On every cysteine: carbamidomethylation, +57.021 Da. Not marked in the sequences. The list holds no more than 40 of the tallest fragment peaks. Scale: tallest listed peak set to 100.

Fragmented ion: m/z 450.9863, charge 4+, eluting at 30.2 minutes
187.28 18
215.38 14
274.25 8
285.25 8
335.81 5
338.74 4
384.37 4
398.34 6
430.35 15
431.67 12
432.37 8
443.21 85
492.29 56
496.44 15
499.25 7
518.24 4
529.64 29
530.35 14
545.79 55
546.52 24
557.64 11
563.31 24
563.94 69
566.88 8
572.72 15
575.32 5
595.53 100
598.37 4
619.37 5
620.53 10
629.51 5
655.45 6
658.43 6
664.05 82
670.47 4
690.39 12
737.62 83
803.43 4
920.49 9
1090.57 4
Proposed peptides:
1. ITLFHVVEGEESRER: almost certain
Mods: none | Molecular formula: C78H125N23O26 | Calculated mass: 1799.9166 Da | Error: -0.3 ppm | Cleavages seen: 9 of 14 | Measured neutral mass: 1799.916 Da | Residues whose order the peaks leave open: I1-T2, G9-E10, S12-R15
Fragment ions:
y4++: 274.25
y5++: 338.74
y7++: 431.67
y8++: 496.44
y9: 1090.57
y9++: 545.79
y10++: 595.53
y11++: 664.05
y12++: 737.62
y12+++: 492.29
y13+++: 529.64
b2: 215.38
b10++: 563.31
y4-NH3: 530.35
y5-H2O: 658.43
a2: 187.28
y11+++ or y3-NH3: 443.21

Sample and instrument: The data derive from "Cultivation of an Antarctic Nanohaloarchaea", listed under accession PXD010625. Conditions of this sample: run type: fraction series; organism: Candidatus Nanohaloarchaeum antarcticus with Halorubrum lacusprofundi (enrichment co-culture); material: cells (whole cell protein extract); extract: SDS-PAGE gel slice, in-gel trypsin digest; fraction: gel slice below 52 kDa. Digestion enzyme: trypsin. Instrument = Orbitrap Fusion Lumos. Fragment m/z values are accurate only to about 0.5.